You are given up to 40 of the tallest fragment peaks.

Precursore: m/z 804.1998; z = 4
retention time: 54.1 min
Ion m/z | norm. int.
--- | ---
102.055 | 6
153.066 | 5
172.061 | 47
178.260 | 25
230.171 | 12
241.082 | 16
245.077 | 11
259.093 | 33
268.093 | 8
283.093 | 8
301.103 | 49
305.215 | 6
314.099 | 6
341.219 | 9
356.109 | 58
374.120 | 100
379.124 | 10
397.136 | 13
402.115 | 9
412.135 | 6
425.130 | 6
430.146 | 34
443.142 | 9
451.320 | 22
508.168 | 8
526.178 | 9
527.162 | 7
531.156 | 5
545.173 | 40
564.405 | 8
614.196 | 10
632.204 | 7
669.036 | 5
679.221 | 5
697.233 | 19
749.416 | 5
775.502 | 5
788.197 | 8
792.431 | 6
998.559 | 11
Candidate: [+304.2071]-AMK[+304.2071]DEEK[+304.2071]MELQEM[+15.9949]QLK[+304.2071]
Match probability: 45%
Next best: [+304.2071]-AM[+15.9949]K[+304.2071]DEEK[+304.2071]MELQEMQLK[+304.2071] (25%); [+304.2071]-AMK[+304.2071]DEEK[+304.2071]M[+15.9949]ELQEMQLK[+304.2071] (20%)
The peaks do not settle the modification site.
Source protein: Tropomyosin beta chain (Tpm2, P58774) | Location: 134-149 | Organism: Mus musculus
Fragment matches, taking the likeliest candidate: 102.055 Imm-E, 305.215 whole tag, 451.320 y1, 564.405 y2, 669.036 b9^3, 749.416 b11^3, 775.502 y4-64, 788.197 precursor-64^4, 792.431 b12^3

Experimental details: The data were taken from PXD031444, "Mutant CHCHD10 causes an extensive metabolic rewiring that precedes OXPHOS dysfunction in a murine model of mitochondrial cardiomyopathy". Species of origin: Mus musculus. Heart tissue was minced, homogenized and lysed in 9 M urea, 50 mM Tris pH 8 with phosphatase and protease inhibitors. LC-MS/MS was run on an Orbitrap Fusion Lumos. Conditions of this sample: material: heart. The enzyme used for digestion was trypsin. Note that the data were acquired on Orbitrap Fusion Lumos with HCD fragmentation.